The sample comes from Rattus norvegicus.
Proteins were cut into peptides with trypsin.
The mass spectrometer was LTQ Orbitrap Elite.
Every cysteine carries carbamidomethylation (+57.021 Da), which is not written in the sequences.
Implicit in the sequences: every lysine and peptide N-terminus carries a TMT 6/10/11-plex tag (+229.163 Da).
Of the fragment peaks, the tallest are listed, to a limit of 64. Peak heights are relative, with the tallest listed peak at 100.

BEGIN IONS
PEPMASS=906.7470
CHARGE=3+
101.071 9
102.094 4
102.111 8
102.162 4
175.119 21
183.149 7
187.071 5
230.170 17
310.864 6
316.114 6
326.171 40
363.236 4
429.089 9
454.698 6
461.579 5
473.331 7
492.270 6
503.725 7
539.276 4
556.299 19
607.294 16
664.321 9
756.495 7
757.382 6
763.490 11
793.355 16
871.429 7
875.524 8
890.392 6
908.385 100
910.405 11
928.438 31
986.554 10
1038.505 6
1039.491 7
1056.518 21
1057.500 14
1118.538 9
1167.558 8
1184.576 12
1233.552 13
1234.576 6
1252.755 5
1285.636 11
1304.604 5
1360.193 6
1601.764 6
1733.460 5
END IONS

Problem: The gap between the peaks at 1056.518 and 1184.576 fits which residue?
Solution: The residue mass of glutamine (Q) is 128.059, which matches the gap of 128.058.

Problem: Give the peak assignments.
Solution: 175.119 [y1] | 556.299 [y4] | 757.382 [y6] | 871.429 [y8] | 928.438 [y9] | 1056.518 [y10] | 1184.576 [y11] | 1285.636 [y12] | 492.270 [b2] | 607.294 [b3] | 664.321 [b4] | 793.355 [b5] | 908.385 [b6] | 1118.538 [b8] | 1233.552 [b9] | 1304.604 [b10] | 539.276 [y4-NH3] | 1038.505 [y10-H2O] | 1039.491 [y10-NH3] | 1167.558 [y11-NH3] | 890.392 [b6-H2O] | 187.071 [int. GE] | 316.114 [int. DAE] | 101.071 [immonium Q] | 230.170 [whole tag]

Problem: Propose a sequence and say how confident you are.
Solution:
  FDDGEDPLDAETQQGGGSNPFHR 0.99

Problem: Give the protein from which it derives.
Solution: DnaJ homolog subfamily C member 3 (Dnajc3, Q9R0T3), residues 458 to 480.

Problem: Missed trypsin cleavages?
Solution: Zero.

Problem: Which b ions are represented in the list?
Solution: b2, b3, b4, b5, b6, b8, b9 and b10.